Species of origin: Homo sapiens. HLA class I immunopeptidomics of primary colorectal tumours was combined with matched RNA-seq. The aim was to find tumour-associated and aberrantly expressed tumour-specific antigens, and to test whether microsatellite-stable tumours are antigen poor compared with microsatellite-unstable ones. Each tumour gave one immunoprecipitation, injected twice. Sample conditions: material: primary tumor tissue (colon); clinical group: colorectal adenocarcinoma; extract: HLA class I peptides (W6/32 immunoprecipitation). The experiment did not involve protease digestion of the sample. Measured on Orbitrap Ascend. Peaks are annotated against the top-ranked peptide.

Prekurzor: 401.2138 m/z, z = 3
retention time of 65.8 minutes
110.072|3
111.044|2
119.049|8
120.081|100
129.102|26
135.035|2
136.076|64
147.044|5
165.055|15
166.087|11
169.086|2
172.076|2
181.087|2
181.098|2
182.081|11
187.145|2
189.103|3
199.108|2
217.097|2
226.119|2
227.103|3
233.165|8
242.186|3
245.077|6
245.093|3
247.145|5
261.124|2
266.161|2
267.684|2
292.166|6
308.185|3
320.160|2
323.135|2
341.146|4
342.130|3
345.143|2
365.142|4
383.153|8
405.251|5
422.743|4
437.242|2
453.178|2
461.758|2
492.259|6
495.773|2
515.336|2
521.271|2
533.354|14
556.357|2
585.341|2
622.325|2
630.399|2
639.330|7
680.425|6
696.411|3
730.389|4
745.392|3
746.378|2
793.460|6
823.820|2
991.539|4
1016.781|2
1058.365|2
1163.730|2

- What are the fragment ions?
  * 166.09 = y1
* 292.17 = b2
* 405.25 = b3
* 533.35 = b4
* 696.41 = b5
* 793.46 = b6
* 461.76 = b7++
* 515.34 = b4-H2O
* 199.11 = int(PE-CO)
* 227.10 = int(PE)
* 242.19 = int(KI)
* 261.12 = int(YP)
* 323.14 = int(PEN-H2O)
* 341.15 = int(PEN)
* 120.08 = Imm-F
* 136.08 = Imm-Y

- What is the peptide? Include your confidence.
  #1 YKIKYPENF (prob. 99%)

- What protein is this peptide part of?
  Serine/threonine-protein phosphatase PP1-alpha catalytic subunit (PPP1CA, P62136), residues 110 to 118; number of other genes with the same peptide: 2.

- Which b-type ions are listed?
  b2, b3, b4, b5, b6 and b7.

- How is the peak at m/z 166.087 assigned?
  Peak at m/z 166.087, assigned y1: the last residue (F), charge 1+.

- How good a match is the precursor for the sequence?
  The m/z calculates to 401.2132, so the error is +1.4 ppm.